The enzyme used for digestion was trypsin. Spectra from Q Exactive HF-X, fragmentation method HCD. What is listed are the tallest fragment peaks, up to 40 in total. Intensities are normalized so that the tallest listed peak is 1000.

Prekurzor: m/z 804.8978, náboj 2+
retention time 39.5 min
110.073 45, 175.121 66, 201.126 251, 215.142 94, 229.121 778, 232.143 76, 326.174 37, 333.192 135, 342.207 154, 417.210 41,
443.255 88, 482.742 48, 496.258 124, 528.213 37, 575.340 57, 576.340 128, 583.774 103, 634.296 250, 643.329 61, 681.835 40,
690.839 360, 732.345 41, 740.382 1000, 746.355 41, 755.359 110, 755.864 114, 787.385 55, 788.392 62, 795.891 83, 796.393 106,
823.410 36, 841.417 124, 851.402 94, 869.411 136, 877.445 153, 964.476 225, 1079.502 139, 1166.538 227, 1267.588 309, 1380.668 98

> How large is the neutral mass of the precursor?
First m/z − 1.00728, then × 2: 1607.781 Da.

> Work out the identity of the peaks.
y1 +R	175.121
y2 +G	232.143
y3 +T	333.192
y4 +Y	496.258
y5 +F	643.329
y6 +P	740.382
y7 +H	877.445
y8 +S	964.476
y8^2+	482.742
y9 +D	1079.502
y10 +S	1166.538
y10^2+	583.774
y11 +T	1267.588
y11^2+	634.296
y12 +I	1380.668
y12^2+	690.839
y13^2+ +E	755.359
b2 +VE	229.121
b3 +I	342.207
b4 +T	443.255
b7 +SDS	732.345
b8 +H	869.411
y12-18^2+	681.835
y13-18^2+	746.355
b8-18	851.402
a2	201.126
a8	841.417
precursor-18^2+	795.891
internal IT	215.142
Imm-H	110.073
y13^2+ isotope	755.864
precursor-18^2+ isotope	796.393

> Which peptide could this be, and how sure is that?
VEITSDSHPFYTGR
Estimated probability: 99%
Not ruled out: -

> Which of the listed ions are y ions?
y1, y2, y3, y4, y5, y6, y7, y8, y9, y10, y11, y12 and y13.

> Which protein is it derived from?
Large ribosomal subunit protein bL31B (rpmE2, A0A2R7ZVL2, Carnobacterium divergens), residues 48 to 61; the same sequence is also encoded elsewhere (other genes: 1).

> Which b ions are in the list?
b2, b3, b4, b7 and b8.